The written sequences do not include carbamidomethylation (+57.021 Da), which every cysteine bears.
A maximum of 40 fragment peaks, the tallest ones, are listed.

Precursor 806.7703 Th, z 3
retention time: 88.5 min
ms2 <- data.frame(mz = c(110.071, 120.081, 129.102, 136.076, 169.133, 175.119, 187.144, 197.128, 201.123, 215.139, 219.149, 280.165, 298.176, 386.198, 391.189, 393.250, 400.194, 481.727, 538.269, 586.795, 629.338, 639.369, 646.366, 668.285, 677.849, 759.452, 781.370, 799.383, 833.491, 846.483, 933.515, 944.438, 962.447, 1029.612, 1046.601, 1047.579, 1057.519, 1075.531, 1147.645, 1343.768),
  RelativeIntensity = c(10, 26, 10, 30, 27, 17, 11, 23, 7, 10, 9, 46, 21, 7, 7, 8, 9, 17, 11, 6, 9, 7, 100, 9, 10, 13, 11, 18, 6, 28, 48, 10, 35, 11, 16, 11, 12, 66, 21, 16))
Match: [Formyl]-HHGPQTLYLPVTLSSIPVFQR
How sure: 0.65
Fragment matches: 110.071 (immonium H) | 120.081 (immonium F) | 136.076 (immonium Y) | 169.133 (internal PV-CO) | 175.119 (y1+) | 187.144 (internal TL-CO) | 197.128 (internal PV) | 201.123 (internal VT) | 215.139 (internal TL) | 280.165 (internal PVT-H2O) | 298.176 (internal PVT) | 391.189 (b7-H2O++) | 400.194 (b7++) | 481.727 (b8++) | 538.269 (b9++) | 586.795 (b10++) | 629.338 (y5-NH3+) | 646.366 (y5+) | 668.285 (b6-H2O+) | 677.849 (b12-H2O++) | 759.452 (y6+) | 781.370 (b7-H2O+) | 799.383 (b7+) | 846.483 (y7+) | 933.515 (y8+) | 944.438 (b8-H2O+) | 962.447 (b8+) | 1046.601 (y9+) | 1057.519 (b9-H2O+) | 1075.531 (b9+) | 1147.645 (y10+) | 1343.768 (y12+)

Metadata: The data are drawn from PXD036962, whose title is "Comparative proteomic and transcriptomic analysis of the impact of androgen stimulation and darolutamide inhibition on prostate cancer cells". The analysed material came from Homo sapiens. Experimental condition: strain: VCaP; material: prostate cancer cell line. Proteolysis was carried out with trypsin. Fragmentation: HCD; instrument: Q Exactive Plus.